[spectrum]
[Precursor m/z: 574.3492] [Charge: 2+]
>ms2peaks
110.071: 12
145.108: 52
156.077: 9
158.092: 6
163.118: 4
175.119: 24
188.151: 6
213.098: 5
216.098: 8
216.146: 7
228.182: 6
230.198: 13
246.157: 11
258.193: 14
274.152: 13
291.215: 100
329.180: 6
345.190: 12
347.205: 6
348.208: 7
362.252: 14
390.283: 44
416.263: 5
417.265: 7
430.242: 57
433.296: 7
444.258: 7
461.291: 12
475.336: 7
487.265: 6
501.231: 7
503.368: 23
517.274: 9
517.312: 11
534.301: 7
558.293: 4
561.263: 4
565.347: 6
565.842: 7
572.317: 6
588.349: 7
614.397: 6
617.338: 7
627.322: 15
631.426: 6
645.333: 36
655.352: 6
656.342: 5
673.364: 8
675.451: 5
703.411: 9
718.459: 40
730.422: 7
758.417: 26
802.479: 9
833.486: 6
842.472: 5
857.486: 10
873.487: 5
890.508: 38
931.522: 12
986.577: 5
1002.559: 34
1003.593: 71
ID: (itraq4)-LGDSQLVK(itraq4) (99%)
Mods: an iTRAQ 4-plex tag on the N-terminus and an iTRAQ 4-plex tag on K8
Molecular formula: C45[13C]6H90N12[15N]2O15
Precursor error: -1.2 ppm
Share of listed intensity explained: 57%
Cleavages seen: 7 of 7
Protein match: DNA damage-binding protein 1 (Ddb1, Q3U1J4)
Observed mass: 1146.684 Da
Peak annotations: 291.215 = y1+; 390.283 = y2+; 503.368 = y3+; 631.426 = y4+; 718.459 = y5+; 833.486 = y6+; 890.508 = y7+; 258.193 = b1+; 430.242 = b3+; 517.274 = b4+; 645.333 = b5+; 758.417 = b6+; 857.486 = b7+; 614.397 = y4-NH3+; 873.487 = y7-NH3+; 627.322 = b5-H2O+; 230.198 = a1+; 617.338 = a5+; 730.422 = a6+; 565.347 = p-H2O++; 565.842 = p-NH3++; 216.098 = int. SQ; 329.180 = int. SQL; 145.108 = cleaved tag

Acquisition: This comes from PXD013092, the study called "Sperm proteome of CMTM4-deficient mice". The sample under study is from Mus musculus. Experimental condition: material: sperm; itraq mix: Cmtm4 knockout and wild type. Peptides were produced with trypsin as the protease. Data acquired on Q Exactive.